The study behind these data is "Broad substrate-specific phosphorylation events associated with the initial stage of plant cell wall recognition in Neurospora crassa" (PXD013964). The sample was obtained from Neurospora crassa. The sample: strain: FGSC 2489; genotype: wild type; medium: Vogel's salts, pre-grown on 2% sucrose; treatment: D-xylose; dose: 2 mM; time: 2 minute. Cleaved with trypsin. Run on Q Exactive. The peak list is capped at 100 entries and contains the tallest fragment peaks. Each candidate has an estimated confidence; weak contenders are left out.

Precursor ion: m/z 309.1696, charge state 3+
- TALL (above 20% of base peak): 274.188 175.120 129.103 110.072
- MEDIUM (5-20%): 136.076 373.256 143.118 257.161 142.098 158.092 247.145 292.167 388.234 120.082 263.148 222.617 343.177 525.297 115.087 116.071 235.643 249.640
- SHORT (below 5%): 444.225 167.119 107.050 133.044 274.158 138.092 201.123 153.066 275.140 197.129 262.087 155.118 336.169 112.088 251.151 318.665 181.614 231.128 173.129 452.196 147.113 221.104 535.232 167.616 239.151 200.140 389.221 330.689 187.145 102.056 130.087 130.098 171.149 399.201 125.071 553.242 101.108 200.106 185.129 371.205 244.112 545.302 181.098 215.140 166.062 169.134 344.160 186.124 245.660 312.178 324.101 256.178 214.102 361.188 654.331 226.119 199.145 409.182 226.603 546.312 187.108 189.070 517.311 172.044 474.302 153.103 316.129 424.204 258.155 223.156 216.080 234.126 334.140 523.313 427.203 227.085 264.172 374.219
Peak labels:
  274.188 y2
  175.120 y1
  136.076 imm. Y
  373.256 y3
  257.161 y2-NH3
  158.092 y1-NH3
  292.167 b2
  133.044 imm. C(cam)
  274.158 b2-H2O
  201.123 int TV
  275.140 b2-NH3
  262.087 int C[+57.0215]T
  112.088 imm. R-NH3
  173.129 int TV-CO
  452.196 b3
  535.232 b4-H2O
  171.149 int VV-CO
  399.201 y6^2
  553.242 b4
  101.108 a1
  324.101 int YC[+57.0215]
  256.178 y2-H2O
  199.145 int VV
  226.603 b3^2
  474.302 y4
  424.204 a3
  264.172 a2
First choice: KYC[+57.0215]TVVR (prob. 99%)
Mass error: +2.0 ppm
Matched intensity: 50%
Bond coverage: 6 of 6
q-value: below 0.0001
Protein match: Large ribosomal subunit protein uL3 (rpl-3, P59671)
Taxon: Neurospora crassa
Precursor neutral mass: 924.487 Da